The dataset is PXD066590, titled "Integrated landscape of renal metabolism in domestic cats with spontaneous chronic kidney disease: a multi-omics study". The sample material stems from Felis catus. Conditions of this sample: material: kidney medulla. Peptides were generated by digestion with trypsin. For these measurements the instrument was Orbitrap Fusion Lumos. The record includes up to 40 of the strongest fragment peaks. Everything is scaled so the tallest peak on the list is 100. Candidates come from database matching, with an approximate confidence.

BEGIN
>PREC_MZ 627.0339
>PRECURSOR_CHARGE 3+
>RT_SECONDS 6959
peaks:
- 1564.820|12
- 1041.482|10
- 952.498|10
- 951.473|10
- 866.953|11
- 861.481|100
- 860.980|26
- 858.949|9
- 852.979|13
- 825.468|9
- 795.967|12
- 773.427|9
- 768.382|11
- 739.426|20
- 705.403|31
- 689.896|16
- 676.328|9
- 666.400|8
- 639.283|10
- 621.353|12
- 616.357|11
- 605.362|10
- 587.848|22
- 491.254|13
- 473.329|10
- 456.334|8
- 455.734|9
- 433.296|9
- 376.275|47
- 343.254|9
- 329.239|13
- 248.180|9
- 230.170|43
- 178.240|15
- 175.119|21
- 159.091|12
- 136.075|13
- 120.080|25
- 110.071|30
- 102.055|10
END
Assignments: y1 at 175.12; y6 at 705.40; y8 at 951.47; b1 at 329.24; b6++ at 587.85; b7++ at 616.36; b8++ at 689.90; b9++ at 739.43; b10++ at 795.97; b11++ at 852.98; precursor-NH3+++ at 621.35; imm. E at 102.06; imm. F at 120.08; tag ion at 230.17
Top candidate: [+229.1629]-VLK[+229.1629]EMDGFVLNR [0.99]
Modified residues: a TMT 6/10/11-plex tag on the N-terminus and a TMT 6/10/11-plex tag on K3; Molecular formula: C79[13C]8H145N19[15N]2O22S; Error: -0.2 ppm; Intensity explained: 38%; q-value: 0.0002; Source protein: Crystallin lambda 1 (CRYL1, A0ABI7YSK2); Species: Felis catus; Observed mass: 1878.080 Da; Order not shown by the fragments: L2-E4, M5-D6